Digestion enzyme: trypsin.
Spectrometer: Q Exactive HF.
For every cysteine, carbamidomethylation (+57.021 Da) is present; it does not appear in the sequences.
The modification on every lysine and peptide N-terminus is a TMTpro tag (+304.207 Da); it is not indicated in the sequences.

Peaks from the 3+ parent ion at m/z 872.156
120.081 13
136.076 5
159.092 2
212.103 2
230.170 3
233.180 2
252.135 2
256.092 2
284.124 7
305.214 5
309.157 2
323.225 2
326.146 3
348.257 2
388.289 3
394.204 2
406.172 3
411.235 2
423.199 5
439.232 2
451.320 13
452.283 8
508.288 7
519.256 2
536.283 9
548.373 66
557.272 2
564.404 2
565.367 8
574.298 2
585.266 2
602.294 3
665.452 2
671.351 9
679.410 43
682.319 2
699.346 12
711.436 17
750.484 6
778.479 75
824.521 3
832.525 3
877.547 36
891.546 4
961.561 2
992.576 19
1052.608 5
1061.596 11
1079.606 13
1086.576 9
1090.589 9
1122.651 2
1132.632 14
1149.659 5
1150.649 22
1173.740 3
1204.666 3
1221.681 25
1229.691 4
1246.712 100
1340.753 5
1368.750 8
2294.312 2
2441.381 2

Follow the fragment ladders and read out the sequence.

With a charge of 3+, the precursor at m/z 872.156 amounts to 2613.446 Da as a neutral molecule.

Reading the y ions from the C-terminus, with water plus a proton (19.018) as the start:
y1 451.320: +432.302 = K(+304.21)
y2 548.373: +97.053 = P
y3 711.436: +163.063 = Y
y4 824.521: +113.085 = L/I
y 1052.608: +228.087 = a gap consistent with M + P, or N + N
y 1149.659: +97.051 = P
y 1246.712: +97.053 = P
From the final y ion to the whole peptide (MH+): 1367.74 = an unread stretch

b series, N-terminal residue first, counted from a proton (1.007):
b1 452.283: +451.276 = F with the terminal +304.21
b2 565.367: +113.084 = L/I
b3 679.410: +114.043 = N
b4 778.479: +99.069 = V
b5 877.547: +99.068 = V
b6 992.576: +115.029 = D
b7 1079.606: +87.030 = S
b8 1150.649: +71.043 = A
b9 1221.681: +71.032 = A
b10 1368.750: +147.069 = F

These steps get as far as FLNVVDSAAFPP<gap 228.087>LYPK, leaving the gaps open. Leu and Ile weigh the same, so both are written L.

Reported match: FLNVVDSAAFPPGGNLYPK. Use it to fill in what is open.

GGN weighs 228.086, for the gap of 228.087.
The whole peptide comes to 2613.445 Da, against 2613.446 measured.

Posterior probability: 99%
Fragment assignments: 120.081 = immonium F | 136.076 = immonium Y | 212.103 = internal-PGG | 252.135 = internal-PPG | 305.214 = whole tag | 309.157 = internal-PPGG | 326.146 = internal-PGGN | 423.199 = internal-PPGGN | 439.232 = internal-PGGNL | 451.320 = y1 | 452.283 = b1 | 536.283 = internal-PPGGNL | 548.373 = y2 | 565.367 = b2 | 602.294 = internal-PGGNLY | 679.410 = b3 | 711.436 = y3 | 750.484 = a4 | 778.479 = b4 | 824.521 = y4 | 877.547 = b5 | 992.576 = b6 | 1052.608 = y7 | 1061.596 = b7-18 | 1079.606 = b7 | 1122.651 = a8 | 1132.632 = b8-18 | 1149.659 = y8 | 1150.649 = b8 | 1221.681 = b9 | 1229.691 = y9-17 | 1246.712 = y9 | 1340.753 = a10 | 1368.750 = b10